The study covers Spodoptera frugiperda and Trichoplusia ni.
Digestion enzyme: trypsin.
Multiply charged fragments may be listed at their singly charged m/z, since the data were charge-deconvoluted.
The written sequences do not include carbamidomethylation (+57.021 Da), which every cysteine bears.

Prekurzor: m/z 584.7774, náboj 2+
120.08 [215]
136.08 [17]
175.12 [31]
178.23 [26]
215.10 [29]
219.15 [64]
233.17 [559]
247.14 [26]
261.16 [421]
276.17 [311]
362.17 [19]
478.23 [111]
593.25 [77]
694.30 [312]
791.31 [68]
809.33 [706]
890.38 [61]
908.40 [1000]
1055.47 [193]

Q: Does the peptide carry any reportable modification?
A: No modification to report.

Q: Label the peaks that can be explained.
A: y1 +R = 175.12 | y2 +T = 276.17 | y4 +SD = 478.23 | y5 +D = 593.25 | y6 +T = 694.30 | y7 +D = 809.33 | y8 +V = 908.40 | y9 +F = 1055.47 | b2 +LF = 261.16 | y7-H2O = 791.31 | a2 = 233.17 | int(VD) = 215.10 | int(FV-CO) = 219.15 | int(FV) = 247.14 | int(FVD) = 362.17 | immonium F = 120.08

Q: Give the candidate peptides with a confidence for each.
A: LFVDTDSDTR (0.99)

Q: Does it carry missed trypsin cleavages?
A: The peptide contains none.

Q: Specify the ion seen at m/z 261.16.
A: The annotation at m/z 261.16 is b2, which stands for the first 2 residues (LF), charge 1+.

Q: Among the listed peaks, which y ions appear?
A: y1, y2, y4, y5, y6, y7, y8 and y9.

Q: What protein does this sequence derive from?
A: SFRICE_003980 (SFRICE_003980, A0A2H1WCU2, Spodoptera frugiperda), residues 664 to 673; number of other genes with the same peptide: 2.